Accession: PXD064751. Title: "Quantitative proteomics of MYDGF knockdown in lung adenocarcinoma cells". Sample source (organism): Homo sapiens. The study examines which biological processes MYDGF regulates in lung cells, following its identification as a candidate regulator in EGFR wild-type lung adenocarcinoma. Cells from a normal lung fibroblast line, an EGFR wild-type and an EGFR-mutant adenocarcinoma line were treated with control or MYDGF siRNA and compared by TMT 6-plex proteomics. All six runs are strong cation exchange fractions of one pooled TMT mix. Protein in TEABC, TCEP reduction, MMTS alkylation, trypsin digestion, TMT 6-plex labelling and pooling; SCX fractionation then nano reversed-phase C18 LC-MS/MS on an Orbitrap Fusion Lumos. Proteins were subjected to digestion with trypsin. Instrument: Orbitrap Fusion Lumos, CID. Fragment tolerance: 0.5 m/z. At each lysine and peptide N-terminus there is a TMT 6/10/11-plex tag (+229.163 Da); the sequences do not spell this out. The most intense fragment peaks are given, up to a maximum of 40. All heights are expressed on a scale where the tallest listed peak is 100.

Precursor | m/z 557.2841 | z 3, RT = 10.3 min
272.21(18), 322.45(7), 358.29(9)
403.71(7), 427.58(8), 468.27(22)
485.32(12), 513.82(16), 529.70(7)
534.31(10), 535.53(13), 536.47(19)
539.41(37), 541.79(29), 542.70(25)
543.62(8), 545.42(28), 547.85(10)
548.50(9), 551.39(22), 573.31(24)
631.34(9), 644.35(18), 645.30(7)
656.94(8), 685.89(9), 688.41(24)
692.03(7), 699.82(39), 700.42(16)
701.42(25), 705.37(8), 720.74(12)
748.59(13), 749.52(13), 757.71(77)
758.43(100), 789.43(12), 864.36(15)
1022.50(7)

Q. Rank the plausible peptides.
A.
#1 GASQAGM(+31.99)TGYGRPR: fairly confident

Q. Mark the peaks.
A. 272.21 is y2 | 358.29 is b2 | 403.71 is y7^2 | 468.27 is y4-NH3 | 485.32 is y4 | 513.82 is y9^2 | 551.39 is precursor-H2O^3 | 573.31 is b4 | 631.34 is y5-NH3 | 644.35 is b5 | 645.30 is b5 iso1 | 656.94 is y12^2 | 688.41 is y6-NH3 | 699.82 is b12^2 | 701.42 is b6 | 705.37 is y6 | 748.59 is b13^2 | 789.43 is y7-NH3 | 864.36 is b7 | 1022.50 is b9